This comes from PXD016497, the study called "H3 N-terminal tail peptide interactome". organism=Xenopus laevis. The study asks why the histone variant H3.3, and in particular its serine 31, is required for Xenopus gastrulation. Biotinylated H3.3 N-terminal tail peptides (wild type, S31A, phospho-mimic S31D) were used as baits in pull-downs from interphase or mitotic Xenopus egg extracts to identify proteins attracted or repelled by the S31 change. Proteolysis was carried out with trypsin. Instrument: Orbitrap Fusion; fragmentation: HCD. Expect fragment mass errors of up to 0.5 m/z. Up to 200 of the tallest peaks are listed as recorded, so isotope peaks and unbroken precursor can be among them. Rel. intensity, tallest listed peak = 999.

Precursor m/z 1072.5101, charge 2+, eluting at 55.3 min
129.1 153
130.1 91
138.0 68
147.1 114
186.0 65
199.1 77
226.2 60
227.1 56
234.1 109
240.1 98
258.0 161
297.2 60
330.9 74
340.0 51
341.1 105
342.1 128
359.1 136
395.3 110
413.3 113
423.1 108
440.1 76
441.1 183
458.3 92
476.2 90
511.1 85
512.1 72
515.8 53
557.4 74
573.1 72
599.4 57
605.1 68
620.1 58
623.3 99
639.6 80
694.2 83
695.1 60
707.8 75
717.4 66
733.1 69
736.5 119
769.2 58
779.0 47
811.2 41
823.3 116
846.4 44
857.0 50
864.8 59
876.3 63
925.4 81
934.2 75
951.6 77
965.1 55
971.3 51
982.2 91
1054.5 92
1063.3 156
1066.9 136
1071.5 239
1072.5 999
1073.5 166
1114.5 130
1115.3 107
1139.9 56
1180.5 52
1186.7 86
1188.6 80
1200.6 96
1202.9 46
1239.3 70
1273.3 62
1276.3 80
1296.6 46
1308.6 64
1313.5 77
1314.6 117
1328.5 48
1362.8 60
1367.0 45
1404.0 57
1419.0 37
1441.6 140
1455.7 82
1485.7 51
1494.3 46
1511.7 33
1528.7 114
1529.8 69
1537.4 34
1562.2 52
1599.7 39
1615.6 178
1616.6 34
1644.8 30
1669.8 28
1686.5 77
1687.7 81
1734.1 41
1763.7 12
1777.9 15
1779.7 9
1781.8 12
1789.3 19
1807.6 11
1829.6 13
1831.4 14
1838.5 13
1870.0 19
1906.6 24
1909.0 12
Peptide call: QETVASSQQAYQEAFEISK, very strong
Modifications: none | Monoisotopic mass: 2143.0069 Da | Error: -0.6 ppm | Intensity explained: 28% | Backbone bonds with an ion: 14 of 18 | Neutral mass: 2143.006 Da | Order not shown by the fragments: Q1-E2, Q9-A10, Y11-Q12, E16-I17
Peak labels:
y1 147.1
y2 234.1
b2 258.0
b3-H2O 341.1
b3-NH3 342.1
b3 359.1
b4-NH3 441.1
b4 458.3
y4 476.2
y5 623.3
y6 694.2
y7 823.3
precursor-H2O^2 1063.3
y9 1114.5
y9+i 1115.3
y11-NH3 1296.6
y11 1313.5
y12 1441.6
y13-NH3 1511.7
y13 1528.7
y13+i 1529.8
y14 1615.6
y14+i 1616.6
y15-NH3 1669.8
b16-H2O 1779.7